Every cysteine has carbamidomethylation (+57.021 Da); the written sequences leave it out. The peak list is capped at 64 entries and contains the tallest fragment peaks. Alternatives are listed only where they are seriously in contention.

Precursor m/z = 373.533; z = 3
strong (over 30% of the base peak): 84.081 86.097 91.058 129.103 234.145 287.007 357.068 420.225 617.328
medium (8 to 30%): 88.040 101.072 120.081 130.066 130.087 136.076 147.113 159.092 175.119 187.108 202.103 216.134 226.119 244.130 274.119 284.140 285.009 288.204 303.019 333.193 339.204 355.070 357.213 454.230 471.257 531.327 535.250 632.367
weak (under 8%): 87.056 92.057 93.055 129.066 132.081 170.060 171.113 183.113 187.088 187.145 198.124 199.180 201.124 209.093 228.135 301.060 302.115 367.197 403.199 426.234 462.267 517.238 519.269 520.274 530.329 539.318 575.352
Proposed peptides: {"DKLNLDWSK": "secure"}
Monoisotopic mass: 1117.5768 Da
Bonds covered: 7 of 8
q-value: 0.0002
Taxon: Sordaria macrospora
Observed mass: 1117.577 Da
Fragment assignments: 84.081 is Imm-K-NH3; 86.097 is Imm-L/I; 87.056 is Imm-N; 88.040 is a(1)+; 129.103 is y(1)-H2O+; 130.087 is y(1)-NH3+; 147.113 is y(1)+; 159.092 is Imm-W; 202.103 is y(3)-NH3++; 216.134 is a(2)+; 226.119 is b(2)-H2O+; 234.145 is y(2)+; 244.130 is b(2)+; 339.204 is b(3)-H2O+; 357.213 is b(3)+; 403.199 is y(3)-NH3+; 420.225 is y(3)+; 454.230 is b(4)-NH3+; 471.257 is b(4)+; 517.238 is y(4)-H2O+; 535.250 is y(4)+

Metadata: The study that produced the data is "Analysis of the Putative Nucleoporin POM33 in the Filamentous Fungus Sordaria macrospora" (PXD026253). Taxon: Sordaria macrospora. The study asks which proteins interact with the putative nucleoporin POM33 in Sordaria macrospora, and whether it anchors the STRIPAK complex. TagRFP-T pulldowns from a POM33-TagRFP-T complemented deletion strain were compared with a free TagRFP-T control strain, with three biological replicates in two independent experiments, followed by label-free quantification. The sample: material: mycelium; medium: biomalt maize medium (BMM), liquid; time: 3 days growth; extract: anti-TagRFP-T pulldown, in-gel tryptic digest. Protein cleavage by trypsin. Mass spectrometer used: Q Exactive HF. Fragment m/z values are singly charged equivalents where a charge could be assigned, and as recorded otherwise.